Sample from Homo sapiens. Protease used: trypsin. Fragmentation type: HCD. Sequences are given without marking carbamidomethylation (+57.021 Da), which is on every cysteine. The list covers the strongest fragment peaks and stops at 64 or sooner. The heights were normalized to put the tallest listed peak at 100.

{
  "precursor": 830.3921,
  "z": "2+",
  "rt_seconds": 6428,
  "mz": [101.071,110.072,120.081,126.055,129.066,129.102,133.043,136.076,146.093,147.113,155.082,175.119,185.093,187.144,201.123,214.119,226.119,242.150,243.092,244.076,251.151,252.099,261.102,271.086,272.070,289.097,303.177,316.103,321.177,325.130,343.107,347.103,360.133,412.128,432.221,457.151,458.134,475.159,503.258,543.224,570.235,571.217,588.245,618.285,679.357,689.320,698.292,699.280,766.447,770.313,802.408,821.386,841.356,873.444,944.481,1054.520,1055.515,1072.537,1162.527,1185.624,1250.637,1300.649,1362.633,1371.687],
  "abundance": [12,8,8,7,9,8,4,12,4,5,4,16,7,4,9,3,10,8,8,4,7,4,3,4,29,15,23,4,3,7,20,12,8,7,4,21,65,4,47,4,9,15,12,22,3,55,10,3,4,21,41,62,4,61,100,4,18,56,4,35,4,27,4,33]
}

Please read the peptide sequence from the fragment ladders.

The precursor ion at m/z 830.3921 carries charge 2+, so its neutral mass is 1658.770 Da.

Starting from water plus a proton (19.018), the y series reads from the C-terminus:
y1 175.119: +156.101 = R
y2 303.177: +128.058 = Q
y3 432.221: +129.044 = E
y4 503.258: +71.037 = A
y5 618.285: +115.027 = D
y6 689.320: +71.035 = A
y7 802.408: +113.088 = L/I
y8 873.444: +71.036 = A
y9 944.481: +71.037 = A
y10 1072.537: +128.056 = Q
y11 1185.624: +113.087 = L/I
y12 1300.649: +115.025 = a gap consistent with D
y13 1371.687: +71.038 = A
Final y -> MH+: 288.09 = a gap (could be C(+57.02) + Q, in either order)

b series | from N-terminus | start H+ (1.007):
b2 289.097: +288.090 = a gap (could be C(+57.02) + Q, in either order)
b3 360.133: +71.036 = A
b4 475.159: +115.026 = a gap consistent with D
b5 588.245: +113.086 = L/I

Together the steps give [gap 288.090]A[gap 115.026]LQAALADAEQR, with each open stretch written as its mass. Mass does not tell L from I, so L stands for either.

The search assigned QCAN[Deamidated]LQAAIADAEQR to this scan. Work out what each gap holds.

Gap 288.090 -> QC[Carbamidomethyl] (288.089)
Gap 115.026 -> N[Deamidated] (115.027)
Total: 1658.768 Da calculated, 1658.770 Da from the precursor.

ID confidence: 99%
Peak annotations: 101.071 a1 | 133.043 immonium C(cam) | 175.119 y1 | 242.150 int. LQ | 261.102 a2 | 271.086 b2-H2O | 272.070 b2-NH3 | 289.097 b2 | 303.177 y2 | 343.107 b3-NH3 | 347.103 int. CAN[Deamidated] | 360.133 b3 | 432.221 y3 | 457.151 b4-H2O | 458.134 b4-NH3 | 475.159 b4 | 503.258 y4 | 570.235 b5-H2O | 571.217 b5-NH3 | 588.245 b5 | 618.285 y5 | 689.320 y6 | 698.292 b6-H2O | 699.280 b6-NH3 | 770.313 b7-NH3 | 802.408 y7 | 821.386 prec-H2O^2+ | 841.356 b8-NH3 | 873.444 y8 | 944.481 y9 | 1054.520 y10-H2O | 1055.515 y10-NH3 | 1072.537 y10 | 1185.624 y11 | 1300.649 y12 | 1371.687 y13